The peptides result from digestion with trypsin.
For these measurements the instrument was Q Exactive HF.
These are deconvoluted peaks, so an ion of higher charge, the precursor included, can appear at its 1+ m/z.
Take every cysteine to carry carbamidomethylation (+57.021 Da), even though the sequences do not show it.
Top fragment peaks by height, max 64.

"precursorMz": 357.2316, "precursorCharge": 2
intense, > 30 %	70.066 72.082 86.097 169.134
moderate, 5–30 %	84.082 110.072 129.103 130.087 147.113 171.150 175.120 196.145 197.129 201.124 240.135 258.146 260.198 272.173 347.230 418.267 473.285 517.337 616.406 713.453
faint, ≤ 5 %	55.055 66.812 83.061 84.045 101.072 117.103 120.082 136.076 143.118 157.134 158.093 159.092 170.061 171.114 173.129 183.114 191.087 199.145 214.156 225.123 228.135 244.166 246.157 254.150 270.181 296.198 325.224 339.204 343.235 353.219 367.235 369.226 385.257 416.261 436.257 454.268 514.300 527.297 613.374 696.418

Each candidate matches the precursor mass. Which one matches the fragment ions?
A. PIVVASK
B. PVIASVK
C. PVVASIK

C
Totals of matched b and y ions: 2 for A, 4 for B and 10 for C.

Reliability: near certain, 99%
Explained peaks:
70.07 → immonium P
169.13 → a2
72.08 → immonium V
86.10 → immonium L/I
517.34 → y5
197.13 → b2
147.11 → y1
129.10 → y1-H2O
616.41 → y6
84.08 → immonium K-NH3
130.09 → y1-NH3
418.27 → y4
347.23 → y3
171.15 → int. VV-CO
201.12 → y4-NH3^2
260.20 → y2
258.15 → int. VAS
240.14 → int. VAS-H2O
199.15 → int. VV
171.11 → int. VA
296.20 → b3
367.24 → b4
143.12 → int. VA-CO
454.27 → b5
436.26 → b5-H2O
270.18 → int. VVA